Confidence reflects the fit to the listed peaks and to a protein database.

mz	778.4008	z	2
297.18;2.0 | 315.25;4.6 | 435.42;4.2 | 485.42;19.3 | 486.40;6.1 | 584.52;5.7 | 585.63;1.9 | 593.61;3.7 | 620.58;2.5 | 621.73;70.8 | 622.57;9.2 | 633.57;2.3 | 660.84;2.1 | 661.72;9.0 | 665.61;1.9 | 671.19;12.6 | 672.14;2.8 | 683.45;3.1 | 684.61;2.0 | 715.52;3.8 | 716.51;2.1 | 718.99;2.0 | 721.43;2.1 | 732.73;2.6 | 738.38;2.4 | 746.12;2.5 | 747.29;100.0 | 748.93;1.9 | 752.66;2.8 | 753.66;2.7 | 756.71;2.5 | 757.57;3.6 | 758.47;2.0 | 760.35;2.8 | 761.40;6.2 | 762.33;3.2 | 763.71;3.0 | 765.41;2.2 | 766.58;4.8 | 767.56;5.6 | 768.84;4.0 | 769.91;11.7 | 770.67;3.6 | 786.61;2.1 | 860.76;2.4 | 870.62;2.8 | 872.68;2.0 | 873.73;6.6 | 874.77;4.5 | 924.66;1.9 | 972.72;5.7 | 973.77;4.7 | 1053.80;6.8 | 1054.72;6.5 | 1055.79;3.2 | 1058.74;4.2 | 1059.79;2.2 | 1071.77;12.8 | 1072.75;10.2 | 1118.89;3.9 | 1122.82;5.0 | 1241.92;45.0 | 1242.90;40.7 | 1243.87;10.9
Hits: {"NTVPGDVSAMVPGGVR": 0.99}
Chemical formula: C65H110N20O22S; Calculated monoisotopic mass: 1554.7824 Da; Precursor error: +3.0 ppm; Matched intensity: 48%; Backbone bonds with an ion: 6 of 15; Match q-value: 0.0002; Order not fixed by the main ion series: N1-T2, P4-V7, M10-V11, P12-R16
Peak labels: 315.25 b3, 485.42 y5, 486.40 y5 iso1, 621.73 y13(2+), 665.61 b7-18, 671.19 y14(2+), 683.45 b7, 715.52 y7, 716.51 y7 iso1, 752.66 b8-18, 786.61 y8, 873.73 y9, 874.77 y9 iso1, 1053.80 b11-18, 1071.77 b11, 1072.75 b11 iso1, 1241.92 y13, 1242.90 y13 iso1

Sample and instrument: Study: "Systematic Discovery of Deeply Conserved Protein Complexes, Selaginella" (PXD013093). Organism of origin: Selaginella moellendorffii. The sample: run type: fraction series; material: green tissue; extract: native protein extract, size exclusion chromatography; fraction: SEC fraction 23. Digestion enzyme: trypsin. Measurements were performed with Orbitrap Fusion Lumos as the instrument. Fragments were measured at unit resolution, so match them within 0.5 m/z.